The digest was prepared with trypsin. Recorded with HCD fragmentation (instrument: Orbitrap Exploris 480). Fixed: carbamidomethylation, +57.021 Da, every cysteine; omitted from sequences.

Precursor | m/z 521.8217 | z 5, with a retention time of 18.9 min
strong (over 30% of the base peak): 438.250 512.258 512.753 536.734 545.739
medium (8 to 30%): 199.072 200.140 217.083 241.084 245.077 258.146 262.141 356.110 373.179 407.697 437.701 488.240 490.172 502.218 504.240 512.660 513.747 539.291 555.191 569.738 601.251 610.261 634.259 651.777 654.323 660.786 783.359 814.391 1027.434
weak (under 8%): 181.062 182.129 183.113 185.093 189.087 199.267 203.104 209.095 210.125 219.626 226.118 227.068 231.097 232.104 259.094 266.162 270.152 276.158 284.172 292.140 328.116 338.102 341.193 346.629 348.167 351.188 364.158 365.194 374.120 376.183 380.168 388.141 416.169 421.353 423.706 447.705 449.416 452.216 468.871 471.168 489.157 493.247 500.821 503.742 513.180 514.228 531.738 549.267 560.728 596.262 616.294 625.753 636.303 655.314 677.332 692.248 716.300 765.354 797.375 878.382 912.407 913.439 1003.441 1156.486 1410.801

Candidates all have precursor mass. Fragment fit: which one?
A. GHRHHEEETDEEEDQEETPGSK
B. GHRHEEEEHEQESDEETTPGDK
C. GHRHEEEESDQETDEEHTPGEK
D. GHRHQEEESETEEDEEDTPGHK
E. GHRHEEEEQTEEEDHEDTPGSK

Candidate D: GHRHQEEESETEEDEEDTPGHK.

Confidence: 0.99
Fragment assignments: 219.626 (y4^2+), 266.162 (y2-H2O), 270.152 (y5^2+), 284.172 (y2), 292.140 (b7^3+), 341.193 (y3), 351.188 (b3), 356.110 (EED-H2O internal), 364.158 (b9^3+), 373.179 (b6^2+), 374.120 (EED internal), 437.701 (b7^2+), 438.250 (y4), 447.705 (y8-H2O^2+), 488.240 (b4), 502.218 (b8^2+), 514.228 (y9^2+), 536.734 (b9-H2O^2+), 539.291 (y5), 545.739 (b9^2+), 569.738 (y10-H2O^2+), 601.251 (b10-H2O^2+), 610.261 (b10^2+), 616.294 (b5), 634.259 (y11-H2O^2+), 636.303 (y6-H2O), 651.777 (b11-H2O^2+), 654.323 (y6), 660.786 (b11^2+), 716.300 (b12-H2O^2+), 765.354 (y7-H2O), 783.359 (y7), 912.407 (y8), 1003.441 (b8), 1027.434 (y9), 1156.486 (y10)